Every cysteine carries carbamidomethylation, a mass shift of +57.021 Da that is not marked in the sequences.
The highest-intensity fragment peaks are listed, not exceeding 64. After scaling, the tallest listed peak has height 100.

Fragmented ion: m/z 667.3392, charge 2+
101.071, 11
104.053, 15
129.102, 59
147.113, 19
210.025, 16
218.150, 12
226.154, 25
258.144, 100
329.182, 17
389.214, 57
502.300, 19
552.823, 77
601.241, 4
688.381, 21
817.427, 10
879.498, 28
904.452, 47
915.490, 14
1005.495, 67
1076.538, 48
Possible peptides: {"SGLATSEWIGNAK": "99%"}
PTMs: none | Formula: C58H92N16O20 | From protein: Tryptophan 2-monooxygenase (PP_4983, Q88D45) | Residues: 66-78 | Order not fixed by the main ion series: S1-L3, G10-N11
Peak assignments: 129.102: y1-H2O | 147.113: y1 | 218.150: y2 | 258.144: b3 | 329.182: b4 | 389.214: y4 | 502.300: y5 | 688.381: y6 | 817.427: y7 | 904.452: y8 | 1005.495: y9 | 1076.538: y10

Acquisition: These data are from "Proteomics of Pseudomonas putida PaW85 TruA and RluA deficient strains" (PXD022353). The sample was prepared from Pseudomonas putida KT2440. The sample: strain: PaW85 (KT2440 isogenic); material: whole cells; genotype: wild type; medium: M9 glucose + casamino acids; time: mid-log phase. The proteins underwent trypsin digestion. Note that the instrument was LTQ Orbitrap XL.